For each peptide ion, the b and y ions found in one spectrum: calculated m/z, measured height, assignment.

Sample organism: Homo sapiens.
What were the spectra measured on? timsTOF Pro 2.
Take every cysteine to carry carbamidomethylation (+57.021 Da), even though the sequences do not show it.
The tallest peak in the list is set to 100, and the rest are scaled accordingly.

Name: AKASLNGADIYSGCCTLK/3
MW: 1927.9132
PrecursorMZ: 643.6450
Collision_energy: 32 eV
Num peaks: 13
271.176 50 b3
361.245 21 y3
471.293 85 b5
521.275 92 y4
585.336 29 b6
681.306 83 y5
738.327 92 y6
825.359 100 y7
828.421 88 b9
929.445 23 y17(2+)
941.505 42 b10
988.423 98 y8
1216.534 75 y10

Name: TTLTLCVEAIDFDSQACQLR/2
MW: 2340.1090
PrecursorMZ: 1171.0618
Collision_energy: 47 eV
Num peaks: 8
288.203 62 y2
647.329 90 y5
918.460 31 b8
989.497 100 b9
1124.515 82 y9
1239.542 28 y10
1352.626 69 y11
1423.663 69 y12

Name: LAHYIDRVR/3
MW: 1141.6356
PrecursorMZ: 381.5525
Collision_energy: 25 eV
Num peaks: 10
215.648 67 y3(2+)
274.187 24 y2
322.187 14 b3
411.235 100 y6(2+)
430.288 30 y3
479.764 18 y7(2+)
515.283 26 y8(2+)
545.315 27 y4
658.399 24 y5
821.463 15 y6

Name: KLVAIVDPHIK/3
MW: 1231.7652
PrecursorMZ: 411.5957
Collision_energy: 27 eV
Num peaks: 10
242.186 38 b2
247.658 82 y4(2+)
397.256 48 y3
412.292 15 b4
494.309 100 y4
496.300 33 y9(2+)
525.376 38 b5
609.336 11 y5
708.404 50 y6
739.471 23 b7

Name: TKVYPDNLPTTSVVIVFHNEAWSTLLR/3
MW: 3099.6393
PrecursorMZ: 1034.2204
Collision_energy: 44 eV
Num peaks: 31
230.150 12 b2
288.203 64 y2
329.218 13 b3
466.248 74 b8(2+)
492.282 88 b4
589.334 49 b5
589.367 36 y5
613.817 100 y10(2+)
687.352 31 y11(2+)
704.361 51 b6
758.406 32 b14(2+)
814.948 39 b15(2+)
842.962 32 y14(2+)
846.483 36 y7
864.483 55 b16(2+)
931.488 35 b8
1028.541 53 b9
1085.586 82 y19(2+)
1089.569 12 y9
1142.128 31 y20(2+)
1163.608 65 b21(2+)
1199.150 33 y21(2+)
1226.628 53 y10
1256.647 12 b22(2+)
1256.663 44 y22(2+)
1305.190 51 y23(2+)
1373.696 12 y11
1386.721 12 y24(2+)
1436.256 25 y25(2+)
1472.765 27 y12
1515.805 32 b14